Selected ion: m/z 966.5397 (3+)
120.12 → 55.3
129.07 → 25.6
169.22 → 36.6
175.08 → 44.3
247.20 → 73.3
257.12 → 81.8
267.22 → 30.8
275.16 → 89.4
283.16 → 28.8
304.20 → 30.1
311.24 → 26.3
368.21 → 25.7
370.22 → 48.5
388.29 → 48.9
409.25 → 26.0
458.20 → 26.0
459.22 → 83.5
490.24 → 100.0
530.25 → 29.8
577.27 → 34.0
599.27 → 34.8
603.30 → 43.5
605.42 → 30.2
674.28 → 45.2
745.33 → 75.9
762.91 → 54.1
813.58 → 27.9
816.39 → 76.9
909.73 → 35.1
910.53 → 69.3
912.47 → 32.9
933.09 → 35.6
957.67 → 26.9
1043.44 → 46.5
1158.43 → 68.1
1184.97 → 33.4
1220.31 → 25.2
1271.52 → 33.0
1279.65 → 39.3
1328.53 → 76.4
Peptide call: [+26.0157]-FTIAASFGNVHGVYKPGNVVLTPTILR, 40%
Interpreted peaks: 275.16 = b_2, 459.22 = b_4, 257.12 = b_2-H2O, 247.20 = a_2, 120.12 = immonium F, 388.29 = b_3, 370.22 = b_3-H2O, 1043.44 = b_20++, 175.08 = y_1, 1279.65 = y_12, 599.27 = y_5, 1184.97 = y_22++, 912.47 = y_8, 530.25 = b_5, 813.58 = y_7, 1220.31 = y_23++

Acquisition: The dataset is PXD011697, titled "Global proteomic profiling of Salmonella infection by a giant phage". The sample was taken from Salmonella phage SPN3US. Experimental condition: material: cells; medium: M9CA medium with glucose. Proteolytic enzyme: trypsin. The mass spectrometer used for acquisition was Orbitrap Fusion Lumos. Fragment tolerance: 0.5 m/z.